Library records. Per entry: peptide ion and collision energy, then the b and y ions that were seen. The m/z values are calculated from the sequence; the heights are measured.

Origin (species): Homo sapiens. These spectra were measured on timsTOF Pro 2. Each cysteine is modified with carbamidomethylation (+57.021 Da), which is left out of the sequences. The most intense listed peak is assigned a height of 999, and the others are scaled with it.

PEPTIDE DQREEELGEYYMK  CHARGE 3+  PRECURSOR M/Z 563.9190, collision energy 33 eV
278.15 | 707 (y2); 400.19 | 662 (b3)
529.24 | 539 (b4); 604.28 | 573 (y4)
658.28 | 999 (b5); 733.32 | 505 (y5)
787.32 | 797 (b6); 790.34 | 797 (y6)
900.41 | 853 (b7); 957.43 | 752 (b8)
1032.47 | 135 (y8); 1086.47 | 404 (b9)

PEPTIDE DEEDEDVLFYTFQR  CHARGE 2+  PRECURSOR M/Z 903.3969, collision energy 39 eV
374.12 | 648 (b3); 450.25 | 918 (y3)
489.15 | 500 (b4); 551.29 | 851 (y4)
618.19 | 999 (b5); 714.36 | 985 (y5)
733.22 | 675 (b6); 832.28 | 878 (b7)
861.43 | 985 (y6); 945.37 | 688 (b8)
974.51 | 364 (y7); 1073.58 | 702 (y8)
1092.44 | 526 (b9); 1188.60 | 391 (y9)
1317.65 | 135 (y10); 1432.67 | 742 (y11)
1561.72 | 297 (y12)

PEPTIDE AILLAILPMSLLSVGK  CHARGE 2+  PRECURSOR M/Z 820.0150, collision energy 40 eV
298.21 | 543 (b3); 411.30 | 431 (b4)
482.33 | 471 (b5); 503.32 | 408 (y5)
595.42 | 999 (b6); 616.40 | 591 (y6)
708.50 | 192 (b7); 931.53 | 480 (y9)
936.60 | 536 (b9); 1044.61 | 536 (y10)
1157.70 | 72 (y11); 1228.73 | 296 (y12)
1454.90 | 328 (y14)

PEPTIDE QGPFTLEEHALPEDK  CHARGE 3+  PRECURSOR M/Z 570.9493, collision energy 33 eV
262.14 | 420 (y2); 405.21 | 991 (y7++)
488.24 | 658 (y4); 534.25 | 333 (y9++)
590.80 | 595 (y10++); 601.32 | 293 (y5)
641.32 | 531 (y11++); 644.34 | 159 (b6)
672.36 | 833 (y6); 809.42 | 650 (y7)
938.46 | 444 (y8); 1067.50 | 999 (y9)
1180.58 | 531 (y10); 1281.63 | 317 (y11)

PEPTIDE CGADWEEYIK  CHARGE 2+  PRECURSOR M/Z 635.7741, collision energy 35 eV
404.12 | 661 (b4); 423.26 | 999 (y3)
552.30 | 953 (y4); 681.35 | 907 (y5)
719.25 | 369 (b6); 848.29 | 722 (b7)
867.42 | 384 (y6); 982.45 | 569 (y7)
1053.49 | 384 (y8); 1110.51 | 154 (y9)

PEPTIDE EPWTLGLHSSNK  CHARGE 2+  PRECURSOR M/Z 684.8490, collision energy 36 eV
348.19 | 882 (y3); 572.28 | 900 (y5)
684.34 | 711 (b6); 685.36 | 999 (y6)
1021.51 | 396 (b9); 1108.54 | 306 (b10)